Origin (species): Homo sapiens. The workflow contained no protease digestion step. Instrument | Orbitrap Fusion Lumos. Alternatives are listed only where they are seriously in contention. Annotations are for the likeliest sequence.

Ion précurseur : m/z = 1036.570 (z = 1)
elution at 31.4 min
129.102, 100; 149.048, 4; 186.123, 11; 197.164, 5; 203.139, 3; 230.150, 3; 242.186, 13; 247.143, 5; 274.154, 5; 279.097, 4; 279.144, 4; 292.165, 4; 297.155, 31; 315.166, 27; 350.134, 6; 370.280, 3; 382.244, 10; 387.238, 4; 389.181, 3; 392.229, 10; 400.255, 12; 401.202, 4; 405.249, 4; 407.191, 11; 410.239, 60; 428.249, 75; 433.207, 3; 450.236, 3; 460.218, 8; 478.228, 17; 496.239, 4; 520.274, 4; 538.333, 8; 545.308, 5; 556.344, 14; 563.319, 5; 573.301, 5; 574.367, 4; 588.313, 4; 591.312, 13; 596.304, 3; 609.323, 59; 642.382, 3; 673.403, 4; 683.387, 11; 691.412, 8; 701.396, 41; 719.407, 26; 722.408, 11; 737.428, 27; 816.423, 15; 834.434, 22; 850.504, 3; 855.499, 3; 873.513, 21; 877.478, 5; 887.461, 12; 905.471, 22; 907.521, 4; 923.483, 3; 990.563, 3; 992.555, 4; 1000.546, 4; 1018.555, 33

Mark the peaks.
{"y2": 203.139, "y5": 609.323, "y6": 722.408, "y7": 850.504, "y8": 907.521, "b3": 315.166, "b4": 428.249, "b5": 556.344, "b6": 719.407, "b7": 834.434, "b8": 905.471, "y5-H2O": 591.312, "b4-H2O": 410.239, "b5-H2O": 538.333, "b6-H2O": 701.396, "b7-H2O": 816.423, "b8-H2O": 887.461, "a4": 400.255, "a6": 691.412, "a8": 877.478, "precursor-H2O": 1018.555, "internal-GK": 186.123, "internal-KI": 242.186, "internal-YD": 279.097, "internal-KY": 292.165, "internal-YDA": 350.134, "internal-KIK": 370.280, "internal-IKY": 405.249, "internal-KYD": 407.191, "internal-KYDA": 478.228, "internal-IKYD": 520.274}

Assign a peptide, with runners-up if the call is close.
EGKIKYDAI [99%]

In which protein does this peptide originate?
SNW domain-containing protein 1 (SNW1, Q13573), residues 93 to 101.

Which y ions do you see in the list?
y2, y5, y6, y7 and y8.